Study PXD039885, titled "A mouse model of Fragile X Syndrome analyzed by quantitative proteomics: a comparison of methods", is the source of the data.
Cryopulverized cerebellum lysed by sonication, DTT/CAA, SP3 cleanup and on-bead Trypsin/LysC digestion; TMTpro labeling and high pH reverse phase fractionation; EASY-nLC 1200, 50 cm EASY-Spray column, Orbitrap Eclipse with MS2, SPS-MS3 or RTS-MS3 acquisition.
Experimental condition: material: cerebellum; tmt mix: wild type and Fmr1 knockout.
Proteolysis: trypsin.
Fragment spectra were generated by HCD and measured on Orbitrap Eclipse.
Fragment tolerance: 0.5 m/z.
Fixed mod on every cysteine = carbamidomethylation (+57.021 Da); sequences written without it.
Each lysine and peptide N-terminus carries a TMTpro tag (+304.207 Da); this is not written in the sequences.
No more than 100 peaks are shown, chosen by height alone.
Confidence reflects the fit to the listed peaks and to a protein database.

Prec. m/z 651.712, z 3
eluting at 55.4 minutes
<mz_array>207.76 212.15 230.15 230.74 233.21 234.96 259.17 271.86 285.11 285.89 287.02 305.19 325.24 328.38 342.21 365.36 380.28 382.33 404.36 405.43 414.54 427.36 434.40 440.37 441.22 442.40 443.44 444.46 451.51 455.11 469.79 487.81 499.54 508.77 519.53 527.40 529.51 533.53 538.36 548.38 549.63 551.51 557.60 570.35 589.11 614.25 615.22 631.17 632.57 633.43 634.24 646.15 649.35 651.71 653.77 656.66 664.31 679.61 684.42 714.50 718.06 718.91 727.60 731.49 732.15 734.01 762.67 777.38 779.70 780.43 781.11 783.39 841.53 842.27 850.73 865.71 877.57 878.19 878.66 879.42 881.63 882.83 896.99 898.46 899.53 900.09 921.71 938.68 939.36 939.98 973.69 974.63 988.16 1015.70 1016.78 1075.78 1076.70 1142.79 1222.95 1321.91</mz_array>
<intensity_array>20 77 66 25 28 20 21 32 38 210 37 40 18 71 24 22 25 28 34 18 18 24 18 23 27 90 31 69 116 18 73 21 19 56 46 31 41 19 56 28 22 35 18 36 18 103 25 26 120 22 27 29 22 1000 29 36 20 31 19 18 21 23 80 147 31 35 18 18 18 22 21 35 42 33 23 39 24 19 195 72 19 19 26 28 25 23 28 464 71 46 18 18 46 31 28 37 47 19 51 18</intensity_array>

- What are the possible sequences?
  VDLVFHPNIGLPATR
Est. probability: 0.99
Runners-up: none found

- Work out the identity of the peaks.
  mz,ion
938.68,y9
878.66,b5
731.49,b4
632.57,b3
614.25,b8++ or y6
727.60,y7
469.79,y9++
444.46,y4
538.36,y10++
508.77,b6++
1222.95,y11
519.53,b2
841.53,y8
529.51,y10-H2O++
1075.78,y10
404.36,b1
1015.70,b6
633.43,b3 13C
718.06,y13++

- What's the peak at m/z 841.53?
  m/z 841.53 represents y8, namely the last 8 residues (NIGLPATR), charge 1+.